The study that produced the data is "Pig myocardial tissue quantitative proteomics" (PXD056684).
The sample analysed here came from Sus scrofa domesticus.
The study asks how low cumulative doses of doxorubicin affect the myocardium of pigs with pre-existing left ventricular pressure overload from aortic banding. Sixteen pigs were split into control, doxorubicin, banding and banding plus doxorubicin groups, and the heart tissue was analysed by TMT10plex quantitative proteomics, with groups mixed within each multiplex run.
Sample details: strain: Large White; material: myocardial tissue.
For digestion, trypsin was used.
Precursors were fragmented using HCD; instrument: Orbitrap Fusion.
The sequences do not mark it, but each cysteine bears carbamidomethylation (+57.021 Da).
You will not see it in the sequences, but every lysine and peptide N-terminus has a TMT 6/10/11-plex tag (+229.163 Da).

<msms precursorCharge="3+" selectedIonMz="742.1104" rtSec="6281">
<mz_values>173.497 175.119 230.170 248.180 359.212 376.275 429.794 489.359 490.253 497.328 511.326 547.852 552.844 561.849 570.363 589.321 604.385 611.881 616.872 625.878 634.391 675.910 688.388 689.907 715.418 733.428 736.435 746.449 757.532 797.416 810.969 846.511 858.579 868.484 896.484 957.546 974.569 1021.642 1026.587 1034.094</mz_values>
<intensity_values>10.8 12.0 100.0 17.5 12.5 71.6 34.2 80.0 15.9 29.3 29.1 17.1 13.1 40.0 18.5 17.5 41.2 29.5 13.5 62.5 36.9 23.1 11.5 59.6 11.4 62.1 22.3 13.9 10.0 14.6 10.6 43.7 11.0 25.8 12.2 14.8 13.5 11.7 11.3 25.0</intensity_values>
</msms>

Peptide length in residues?
It contains 13 residues.

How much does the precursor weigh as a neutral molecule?
In daltons, 2223.309, from (m/z − 1.00728) × 3.

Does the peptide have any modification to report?
None to report.

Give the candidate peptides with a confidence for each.
GKLTYTQQLEDLK, probability 99%

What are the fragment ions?
230.170 whole tag, 376.275 y1, 429.794 b4++, 489.359 y2, 511.326 b5++, 552.844 b6-H2O++, 561.849 b6++, 604.385 y3, 616.872 b7-H2O++, 625.878 b7++, 689.907 b8++, 715.418 y4-H2O, 733.428 y4, 736.435 prec-NH3+++, 746.449 b9++, 757.532 b3, 810.969 b10++, 846.511 y5, 858.579 b4, 868.484 b11++, 957.546 y6-NH3, 974.569 y6, 1021.642 b5

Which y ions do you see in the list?
y1, y2, y3, y4, y5 and y6.

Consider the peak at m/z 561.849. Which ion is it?
Ion: b6++. m/z: 561.849. Corresponds to the first 6 residues (GKLTYT), charge 2+.

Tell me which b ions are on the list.
b3, b4, b5, b6, b7, b8, b9, b10 and b11.